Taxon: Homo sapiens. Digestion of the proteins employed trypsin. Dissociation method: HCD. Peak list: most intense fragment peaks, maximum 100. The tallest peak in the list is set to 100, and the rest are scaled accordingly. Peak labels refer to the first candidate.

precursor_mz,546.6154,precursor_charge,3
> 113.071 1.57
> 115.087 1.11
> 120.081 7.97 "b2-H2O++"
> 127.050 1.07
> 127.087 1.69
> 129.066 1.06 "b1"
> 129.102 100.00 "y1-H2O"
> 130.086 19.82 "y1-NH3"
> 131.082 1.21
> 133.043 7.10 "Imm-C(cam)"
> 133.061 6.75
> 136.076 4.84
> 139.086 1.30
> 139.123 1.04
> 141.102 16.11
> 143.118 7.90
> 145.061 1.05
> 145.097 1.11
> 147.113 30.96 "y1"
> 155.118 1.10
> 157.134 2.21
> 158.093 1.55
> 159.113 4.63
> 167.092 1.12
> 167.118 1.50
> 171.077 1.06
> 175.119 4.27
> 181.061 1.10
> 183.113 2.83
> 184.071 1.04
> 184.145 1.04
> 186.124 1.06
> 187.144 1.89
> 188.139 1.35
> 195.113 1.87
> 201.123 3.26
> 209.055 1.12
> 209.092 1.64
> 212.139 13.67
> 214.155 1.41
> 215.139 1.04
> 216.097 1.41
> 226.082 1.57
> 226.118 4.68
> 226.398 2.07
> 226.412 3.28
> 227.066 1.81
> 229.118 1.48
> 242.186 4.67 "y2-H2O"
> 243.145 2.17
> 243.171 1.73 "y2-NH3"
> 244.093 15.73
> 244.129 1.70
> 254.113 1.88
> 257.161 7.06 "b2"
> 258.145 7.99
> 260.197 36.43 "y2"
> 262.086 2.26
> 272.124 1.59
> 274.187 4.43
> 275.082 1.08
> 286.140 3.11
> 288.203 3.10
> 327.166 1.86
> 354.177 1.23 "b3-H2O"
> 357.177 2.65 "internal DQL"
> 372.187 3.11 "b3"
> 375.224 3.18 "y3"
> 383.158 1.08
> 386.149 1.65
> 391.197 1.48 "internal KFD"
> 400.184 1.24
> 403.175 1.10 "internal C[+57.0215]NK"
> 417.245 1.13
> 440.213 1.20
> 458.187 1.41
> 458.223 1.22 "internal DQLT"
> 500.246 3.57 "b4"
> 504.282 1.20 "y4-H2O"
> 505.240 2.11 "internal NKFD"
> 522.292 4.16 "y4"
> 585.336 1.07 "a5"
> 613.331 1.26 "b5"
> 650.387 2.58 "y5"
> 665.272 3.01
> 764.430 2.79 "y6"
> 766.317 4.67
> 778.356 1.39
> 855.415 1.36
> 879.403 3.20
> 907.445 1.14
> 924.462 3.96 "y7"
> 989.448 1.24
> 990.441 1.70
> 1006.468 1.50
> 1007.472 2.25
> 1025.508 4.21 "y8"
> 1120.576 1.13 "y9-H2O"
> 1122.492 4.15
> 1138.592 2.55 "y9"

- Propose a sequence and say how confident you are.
  [+57.0215]-AKDQLTC[+57.0215]NKFDLK
Chance of being right: 85%